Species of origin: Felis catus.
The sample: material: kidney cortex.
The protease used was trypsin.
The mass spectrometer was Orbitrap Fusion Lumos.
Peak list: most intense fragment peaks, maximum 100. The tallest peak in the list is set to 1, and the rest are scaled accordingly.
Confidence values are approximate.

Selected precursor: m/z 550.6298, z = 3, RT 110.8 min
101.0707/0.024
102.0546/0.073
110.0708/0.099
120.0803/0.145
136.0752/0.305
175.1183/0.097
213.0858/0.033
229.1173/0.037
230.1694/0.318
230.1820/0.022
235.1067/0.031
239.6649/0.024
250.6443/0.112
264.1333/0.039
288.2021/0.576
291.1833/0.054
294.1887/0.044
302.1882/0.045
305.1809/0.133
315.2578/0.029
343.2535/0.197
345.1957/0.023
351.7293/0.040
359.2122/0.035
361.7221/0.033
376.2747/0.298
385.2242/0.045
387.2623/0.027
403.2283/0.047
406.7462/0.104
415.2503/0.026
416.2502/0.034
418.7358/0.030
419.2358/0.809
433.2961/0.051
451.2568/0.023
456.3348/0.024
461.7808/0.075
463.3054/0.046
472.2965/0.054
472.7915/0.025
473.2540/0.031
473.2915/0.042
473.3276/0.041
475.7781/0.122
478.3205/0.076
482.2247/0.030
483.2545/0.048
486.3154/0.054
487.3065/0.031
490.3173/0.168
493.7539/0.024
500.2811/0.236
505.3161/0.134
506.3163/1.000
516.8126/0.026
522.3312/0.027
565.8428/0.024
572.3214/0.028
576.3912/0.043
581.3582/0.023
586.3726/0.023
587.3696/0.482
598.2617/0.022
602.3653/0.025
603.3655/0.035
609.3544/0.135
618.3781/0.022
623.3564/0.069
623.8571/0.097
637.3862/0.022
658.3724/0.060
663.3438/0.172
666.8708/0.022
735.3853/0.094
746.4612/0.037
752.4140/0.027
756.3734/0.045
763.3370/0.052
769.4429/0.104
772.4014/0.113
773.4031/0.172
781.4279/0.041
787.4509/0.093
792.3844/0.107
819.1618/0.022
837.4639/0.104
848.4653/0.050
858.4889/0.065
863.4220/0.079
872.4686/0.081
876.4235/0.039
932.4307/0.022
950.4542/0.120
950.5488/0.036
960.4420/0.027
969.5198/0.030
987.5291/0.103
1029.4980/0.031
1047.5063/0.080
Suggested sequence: [TMT6plex]-LYPPSAEYPDLR 99%
Modifications: a TMT 6/10/11-plex tag on the N-terminus
Chemical formula: C74[13C]4H117N16[15N]O22
Calculated mass: 1648.8664 Da
Bond coverage: 11 of 11
Peak annotations: 102.05 (immonium E) | 136.08 (immonium Y) | 175.12 (y1) | 213.09 (internal PD) | 229.12 (internal DL) | 230.17 (intact tag) | 250.64 (y4^2) | 288.20 (y2) | 315.26 (a1) | 343.25 (b1) | 403.23 (y3) | 478.32 (a2) | 482.22 (internal PPSAE) | 483.25 (y4-NH3) | 500.28 (y4) | 506.32 (b2) | 603.37 (b3) | 663.34 (y5) | 769.44 (b5-H2O) | 787.45 (b5) | 792.38 (y6) | 858.49 (b6) | 863.42 (y7) | 950.45 (y8) | 969.52 (b7-H2O) | 987.53 (b7) | 1029.50 (y9-H2O) | 1047.51 (y9)